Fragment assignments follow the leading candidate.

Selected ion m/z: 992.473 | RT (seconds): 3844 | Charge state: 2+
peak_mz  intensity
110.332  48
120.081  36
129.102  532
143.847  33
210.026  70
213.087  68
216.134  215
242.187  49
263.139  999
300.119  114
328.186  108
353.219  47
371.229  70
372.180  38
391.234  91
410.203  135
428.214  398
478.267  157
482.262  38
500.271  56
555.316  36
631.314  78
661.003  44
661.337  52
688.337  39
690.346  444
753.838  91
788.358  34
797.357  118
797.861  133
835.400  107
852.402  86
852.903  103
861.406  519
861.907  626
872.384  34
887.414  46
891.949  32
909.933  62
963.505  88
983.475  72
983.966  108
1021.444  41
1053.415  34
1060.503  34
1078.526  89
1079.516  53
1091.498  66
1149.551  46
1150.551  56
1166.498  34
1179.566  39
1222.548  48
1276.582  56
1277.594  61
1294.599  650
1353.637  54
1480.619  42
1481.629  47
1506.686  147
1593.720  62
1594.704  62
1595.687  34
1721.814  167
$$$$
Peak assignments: 120.081 F immonium, 213.087 int(DP), 216.134 int(SK), 242.187 b2, 263.139 y2, 300.119 int(PDS), 353.219 b3-18, 371.229 b3, 372.180 int(LEE), 391.234 y3, 428.214 int(PDSK), 478.267 y4, 482.262 b8^2, 500.271 b4, 631.314 b5, 688.337 b6, 690.346 y6, 753.838 b13^2, 788.358 y7-17, 797.357 b14^2, 797.861 b14^2+i, 835.400 b7, 852.402 b15-18^2, 852.903 b15-17^2, 861.406 b15^2, 861.907 b15^2+i, 909.933 b16^2, 963.505 b8, 983.475 p-18^2, 983.966 p-17^2, 1021.444 y9, 1060.503 b9-18, 1078.526 b9, 1149.551 y10, 1150.551 y10+i, 1179.566 b10, 1276.582 b11-18, 1277.594 b11-17, 1294.599 b11, 1353.637 y12, 1506.686 b13, 1593.720 b14, 1595.687 y14-18, 1721.814 b15
Peptide call: KLEEMGFKDTDPDSKPF (prob. 0.99)
Modifications: none; Theoretical neutral mass: 1982.9295 Da; Bonds covered: 14 of 16; Precursor neutral mass: 1982.931 Da; Termini: one end was not made by the enzyme

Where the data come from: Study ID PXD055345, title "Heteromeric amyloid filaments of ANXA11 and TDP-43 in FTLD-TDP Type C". organism=Homo sapiens. Recorded for this sample: material: prefrontal cortex, sarkosyl-insoluble filament extract; clinical group: FTLD-TDP type C; extract: sarkosyl-insoluble, chymotrypsin digest; fraction: 3. Digestion was done with chymotrypsin. Spectra from Q Exactive Plus, fragmentation method HCD.